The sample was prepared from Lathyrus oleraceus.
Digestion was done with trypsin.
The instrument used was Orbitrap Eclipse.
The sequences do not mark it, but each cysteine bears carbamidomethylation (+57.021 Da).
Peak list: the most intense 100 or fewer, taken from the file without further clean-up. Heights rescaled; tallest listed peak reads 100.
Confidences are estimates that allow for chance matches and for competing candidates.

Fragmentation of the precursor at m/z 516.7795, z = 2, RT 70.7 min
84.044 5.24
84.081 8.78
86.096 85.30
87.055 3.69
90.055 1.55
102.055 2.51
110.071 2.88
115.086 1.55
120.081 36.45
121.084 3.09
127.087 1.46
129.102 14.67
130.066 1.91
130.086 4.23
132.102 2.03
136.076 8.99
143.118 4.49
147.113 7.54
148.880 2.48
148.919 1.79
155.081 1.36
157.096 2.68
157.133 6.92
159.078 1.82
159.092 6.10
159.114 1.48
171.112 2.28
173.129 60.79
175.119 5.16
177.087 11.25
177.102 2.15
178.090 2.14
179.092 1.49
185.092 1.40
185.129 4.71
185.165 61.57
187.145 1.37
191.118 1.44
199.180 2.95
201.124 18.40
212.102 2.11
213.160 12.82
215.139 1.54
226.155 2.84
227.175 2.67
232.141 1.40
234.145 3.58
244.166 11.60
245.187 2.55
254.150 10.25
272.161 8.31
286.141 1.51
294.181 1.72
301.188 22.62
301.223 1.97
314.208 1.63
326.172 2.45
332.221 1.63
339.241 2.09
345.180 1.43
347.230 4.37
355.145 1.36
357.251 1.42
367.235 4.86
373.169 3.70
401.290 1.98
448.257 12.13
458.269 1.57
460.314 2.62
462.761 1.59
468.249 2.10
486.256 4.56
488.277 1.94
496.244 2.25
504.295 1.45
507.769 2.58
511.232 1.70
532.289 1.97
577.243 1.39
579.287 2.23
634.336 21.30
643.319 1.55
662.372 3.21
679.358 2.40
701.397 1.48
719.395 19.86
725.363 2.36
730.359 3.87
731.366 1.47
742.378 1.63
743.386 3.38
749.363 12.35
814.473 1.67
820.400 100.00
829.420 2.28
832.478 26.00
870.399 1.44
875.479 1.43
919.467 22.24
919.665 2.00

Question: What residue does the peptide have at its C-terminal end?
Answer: Lysine, i.e. K.

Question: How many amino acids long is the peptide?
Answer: A total of 9 residues.

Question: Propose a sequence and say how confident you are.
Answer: IVADWFGPK (confident)

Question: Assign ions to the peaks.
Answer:
820.400,y7
86.096,immonium L/I
185.165,a2
120.081,immonium F
301.188,y3
919.467,y8
634.336,y5
129.102,y1-H2O
213.160,b2
749.363,y6
448.257,y4
244.166,y2
84.081,immonium K-NH3
147.113,y1
159.092,immonium W
143.118,int VA-CO
130.086,y1-NH3
121.084,immonium F 13C
226.155,y2-H2O
171.112,int VA
286.141,int VAD
127.087,int GP-CO
155.081,int GP

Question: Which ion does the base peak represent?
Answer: It is y7 at m/z 820.400: the last 7 residues (ADWFGPK), charge 1+.

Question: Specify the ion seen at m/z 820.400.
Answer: That peak, m/z 820.400, is y7: the last 7 residues (ADWFGPK), charge 1+.